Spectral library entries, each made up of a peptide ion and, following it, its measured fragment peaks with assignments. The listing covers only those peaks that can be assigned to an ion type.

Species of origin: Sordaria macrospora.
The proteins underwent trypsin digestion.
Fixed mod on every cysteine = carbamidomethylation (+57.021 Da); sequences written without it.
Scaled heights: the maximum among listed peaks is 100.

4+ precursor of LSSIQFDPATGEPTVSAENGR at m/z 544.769
[
159.076 11 = internal TG
169.097 9 = internal PA
171.112 6 = internal PT-CO
173.092 3 = internal AT
173.129 13 = a2
175.119 5 = y1
181.097 11 = internal PT-H2O
183.113 3 = b2-H2O
199.107 7 = internal PT
201.123 10 = b2
232.140 3 = y2
242.150 5 = internal IQ
263.103 15 = internal FD
270.145 22 = b3-H2O
288.118 6 = internal TGE
288.156 5 = b3
329.180 4 = internal SIQ
346.183 20 = y3
373.243 4 = a4
383.228 6 = b4-H2O
391.161 8 = internal QFD
401.238 4 = b4
416.210 3 = internal SSIQ
456.207 20 = internal PATGE
465.734 6 = y9 2+
475.226 35 = y4
511.283 3 = b5-H2O
529.302 8 = b5
615.281 4 = y6-H2O
633.294 100 = y6
636.298 9 = y13-NH3 2+
676.362 3 = b6
732.364 22 = y7
773.379 3 = b7-H2O
791.390 17 = b7
833.415 8 = y8
912.450 6 = y9-H2O
930.466 37 = y9
959.476 4 = b9
1116.514 6 = y11
1217.565 6 = y12
]
Est. probability: 99%

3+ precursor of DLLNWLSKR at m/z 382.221
[
86.097 56 = immonium L/I
88.040 6 = a1
159.092 14 = immonium W
175.119 11 = y1
200.139 3 = internal LN-CO
201.123 100 = a2
211.108 6 = b2-H2O
216.133 1 = internal SK
228.134 14 = internal LN
229.118 10 = b2
273.135 10 = internal NW-CO
301.130 4 = internal NW
303.214 3 = y2
336.696 1 = y5-NH3 2+
345.208 7 = y5 2+
373.219 2 = y3-NH3
390.246 26 = y3
402.230 12 = y6 2+
414.213 6 = internal LNW
450.259 4 = y7-NH3 2+
458.771 12 = y7 2+
503.331 34 = y4
672.383 1 = y5-NH3
689.410 43 = y5
786.426 11 = y6-NH3
803.453 13 = y6
]
Est. probability: 99%

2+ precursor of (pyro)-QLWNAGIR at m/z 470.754
[
86.097 13 = immonium L/I
158.092 5 = y1-NH3
159.092 100 = immonium W
175.119 28 = y1
197.129 21 = a2
225.123 4 = b2
243.108 2 = internal NAG
288.204 8 = y2
301.130 16 = internal WN
345.224 55 = y3
350.180 20 = y6-NH3 2+
383.208 2 = a3
411.200 13 = b3
416.261 46 = y4
462.238 13 = precursor-NH3 2+
513.278 27 = y5-NH3
525.242 4 = b4
530.303 84 = y5
596.278 9 = b5
699.349 10 = y6-NH3
716.381 11 = y6
]
Est. probability: 99%

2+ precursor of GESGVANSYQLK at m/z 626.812
[
102.055 3 = immonium E
129.103 13 = y1-H2O
130.086 4 = y1-NH3
136.076 3 = immonium Y
145.061 3 = internal SG
147.113 12 = y1
157.097 2 = internal GV
159.076 19 = a2
187.071 32 = b2
226.118 3 = internal SGV-H2O
228.135 3 = internal GVA
244.129 11 = internal SGV
256.092 5 = b3-H2O
260.196 8 = y2
273.120 3 = internal ANS
274.103 7 = b3
292.130 2 = internal YQ
313.114 9 = b4-H2O
315.166 2 = internal SGVA
331.125 7 = b4
370.244 5 = y3-H2O
371.228 6 = y3-NH3
379.162 3 = internal SYQ
388.255 8 = y3
402.200 11 = a5
412.181 6 = b5-H2O
430.190 5 = b5
524.777 1 = y10-H2O 2+
551.316 10 = y4
638.350 17 = y5
735.365 4 = y6-NH3
752.393 33 = y6
806.402 8 = y7-NH3
823.428 100 = y7
922.498 12 = y8
979.518 16 = y9
1066.551 20 = y10
]
Est. probability: 99%

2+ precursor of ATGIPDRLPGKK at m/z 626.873
[
129.102 9 = y1-H2O
130.086 6 = y1-NH3
145.097 6 = a2
147.113 10 = y1
155.081 2 = b2-H2O
173.092 7 = b2
186.124 1 = internal GK
212.103 30 = b3-H2O
230.114 12 = b3
275.208 1 = y2
283.176 3 = internal PGK
315.202 34 = y3-NH3
343.197 6 = b4
429.282 7 = y4
446.773 1 = y8-H2O 2+
455.776 16 = y8 2+
512.319 1 = y9 2+
540.830 4 = y10 2+
542.369 1 = y5
591.351 2 = y11 2+
617.865 5 = precursor-H2O 2+
698.465 6 = y6
711.378 3 = b7
796.466 2 = y7-NH3
813.487 2 = y7
824.457 5 = b8
892.539 6 = y8-H2O
893.517 5 = y8-NH3
910.547 100 = y8
978.529 2 = b10
1080.654 10 = y10
1106.630 14 = b11
]
Est. probability: 99%